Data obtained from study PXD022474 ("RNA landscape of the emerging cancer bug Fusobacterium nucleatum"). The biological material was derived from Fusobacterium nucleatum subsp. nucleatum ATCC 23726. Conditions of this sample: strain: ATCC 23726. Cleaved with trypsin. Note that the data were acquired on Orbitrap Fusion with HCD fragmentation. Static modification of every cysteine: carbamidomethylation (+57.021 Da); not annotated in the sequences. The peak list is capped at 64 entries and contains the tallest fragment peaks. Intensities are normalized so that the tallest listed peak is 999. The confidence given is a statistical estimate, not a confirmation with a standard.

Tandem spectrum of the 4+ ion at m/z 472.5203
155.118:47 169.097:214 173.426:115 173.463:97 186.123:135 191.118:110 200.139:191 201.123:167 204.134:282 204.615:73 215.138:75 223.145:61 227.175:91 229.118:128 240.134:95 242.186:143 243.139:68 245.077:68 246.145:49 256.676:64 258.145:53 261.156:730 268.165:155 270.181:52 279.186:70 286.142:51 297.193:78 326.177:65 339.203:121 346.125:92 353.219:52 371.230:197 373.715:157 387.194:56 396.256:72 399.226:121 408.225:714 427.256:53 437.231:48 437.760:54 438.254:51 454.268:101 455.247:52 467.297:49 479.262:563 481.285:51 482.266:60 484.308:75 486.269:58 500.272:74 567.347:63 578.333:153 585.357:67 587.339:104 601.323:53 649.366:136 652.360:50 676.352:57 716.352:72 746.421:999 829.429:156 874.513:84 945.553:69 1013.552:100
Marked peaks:
* 204.134 = y2
* 261.156 = y3
* 408.225 = y4
* 204.615 = y4++
* 479.262 = y5
* 240.134 = y5++
* 578.333 = y6
* 649.366 = y7
* 746.421 = y8
* 373.715 = y8++
* 874.513 = y9
* 437.760 = y9++
* 945.553 = y10
* 587.339 = y12++
* 242.186 = b2
* 371.230 = b3
* 484.308 = b4
* 585.357 = b5
* 829.429 = b7
* 1013.552 = b9
* 186.123 = y2-H2O
* 353.219 = b3-H2O
* 567.347 = b5-H2O
* 169.097 = internal PA
* 200.139 = internal AK
* 201.123 = internal DL-CO
* 215.138 = internal LT
* 229.118 = internal DL
* 245.077 = internal ED
* 258.145 = internal KE
* 268.165 = internal PAV
* 297.193 = internal AKP
* 339.203 = internal PAVA
* 346.125 = internal TED
* 486.269 = internal PAVAF
Best hit: LKELTEDLAKPAVAFGGK
Probability correct: 0.50
Runners-up: LKELTEDIAKPAVAFGGK (0.50)
The sequence fits with Ile and with Leu.